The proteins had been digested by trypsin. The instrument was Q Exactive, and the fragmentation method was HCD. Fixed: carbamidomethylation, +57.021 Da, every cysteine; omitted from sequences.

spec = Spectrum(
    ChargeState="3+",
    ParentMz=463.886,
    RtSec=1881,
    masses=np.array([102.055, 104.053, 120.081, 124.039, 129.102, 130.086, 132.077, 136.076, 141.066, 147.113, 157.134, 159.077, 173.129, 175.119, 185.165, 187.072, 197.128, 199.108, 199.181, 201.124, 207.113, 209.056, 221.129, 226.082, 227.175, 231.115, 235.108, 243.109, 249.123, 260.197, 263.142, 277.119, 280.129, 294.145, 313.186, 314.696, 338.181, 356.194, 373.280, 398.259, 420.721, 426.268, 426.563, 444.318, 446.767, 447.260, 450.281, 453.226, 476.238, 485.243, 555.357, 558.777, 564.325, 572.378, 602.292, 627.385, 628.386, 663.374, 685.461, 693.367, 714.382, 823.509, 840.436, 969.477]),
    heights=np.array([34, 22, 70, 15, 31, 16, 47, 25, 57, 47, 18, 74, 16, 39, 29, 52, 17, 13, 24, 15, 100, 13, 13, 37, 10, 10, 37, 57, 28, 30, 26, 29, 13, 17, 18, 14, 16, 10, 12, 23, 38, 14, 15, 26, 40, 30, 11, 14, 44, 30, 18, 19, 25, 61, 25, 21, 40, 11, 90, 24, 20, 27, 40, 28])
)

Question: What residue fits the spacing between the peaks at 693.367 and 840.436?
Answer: The match is phenylalanine (F): gap 147.069, residue mass 147.068.

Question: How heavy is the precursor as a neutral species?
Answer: The neutral mass is 1388.636 Da, from (m/z − 1.00728) × 3.

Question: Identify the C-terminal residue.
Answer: Arginine (R).

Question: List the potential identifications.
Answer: GESFEFENFKR [0.99]

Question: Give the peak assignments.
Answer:
102.055: immonium E
120.081: immonium F
159.077: a2
175.119: y1
187.072: b2
338.181: y5-H2O^2+
420.721: y6^2+
450.281: y3
476.238: y7-H2O^2+
485.243: y7^2+
558.777: y8^2+
564.325: y4
602.292: y9^2+
693.367: y5
840.436: y6
969.477: y7

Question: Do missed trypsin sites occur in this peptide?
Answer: Number missed: 1, directly after K10.